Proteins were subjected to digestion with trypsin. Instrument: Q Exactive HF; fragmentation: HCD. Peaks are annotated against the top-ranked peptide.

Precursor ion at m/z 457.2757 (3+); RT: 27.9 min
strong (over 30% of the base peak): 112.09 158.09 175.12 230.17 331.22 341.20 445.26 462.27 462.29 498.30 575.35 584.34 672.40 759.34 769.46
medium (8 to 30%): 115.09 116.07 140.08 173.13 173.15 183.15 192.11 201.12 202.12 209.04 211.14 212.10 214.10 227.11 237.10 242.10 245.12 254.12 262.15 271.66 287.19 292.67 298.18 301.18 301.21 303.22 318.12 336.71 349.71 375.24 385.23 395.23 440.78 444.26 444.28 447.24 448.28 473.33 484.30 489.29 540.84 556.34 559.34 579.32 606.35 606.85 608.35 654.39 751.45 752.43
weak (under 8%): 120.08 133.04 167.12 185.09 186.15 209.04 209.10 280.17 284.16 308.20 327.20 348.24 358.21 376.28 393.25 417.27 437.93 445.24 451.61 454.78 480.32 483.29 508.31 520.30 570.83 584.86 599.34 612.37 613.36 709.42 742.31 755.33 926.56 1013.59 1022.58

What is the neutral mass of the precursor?
(m/z − 1.00728) × 3 = 1368.805 Da.

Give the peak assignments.
112.09 = immonium R-NH3, 158.09 = y1-NH3, 173.13 = internal-LS-CO, 175.12 = y1, 183.15 = internal-PL-CO, 201.12 = internal-LS, 211.14 = internal-PL, 230.17 = cleaved tag, 245.12 = y2-NH3, 262.15 = y2, 280.17 = internal-PLS-H2O, 292.67 = b3-NH3 2+, 298.18 = internal-PLS, 301.18 = b3 2+, 303.22 = a1, 308.20 = internal-PPL, 331.22 = b1, 336.71 = y6 2+, 341.20 = b4-NH3 2+, 349.71 = b4 2+, 358.21 = y3-NH3, 375.24 = y3, 385.23 = y7 2+, 395.23 = internal-PPLS, 417.27 = a2, 444.26 = y4-H2O, 445.24 = y4-NH3, 445.26 = b2, 454.78 = b6 2+, 462.27 = y4, 489.29 = b7-H2O 2+, 498.30 = b7 2+, 508.31 = internal-PPLSL, 520.30 = y9 2+, 575.35 = y5, 584.34 = b3-NH3, 654.39 = y6-H2O, 672.40 = y6, 751.45 = y7-H2O, 752.43 = y7-NH3, 769.46 = y7, 1022.58 = y9-NH3

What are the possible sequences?
[TMT6plex]-TNRPPLSLSR
Estimated confidence: very high
Not ruled out: n/a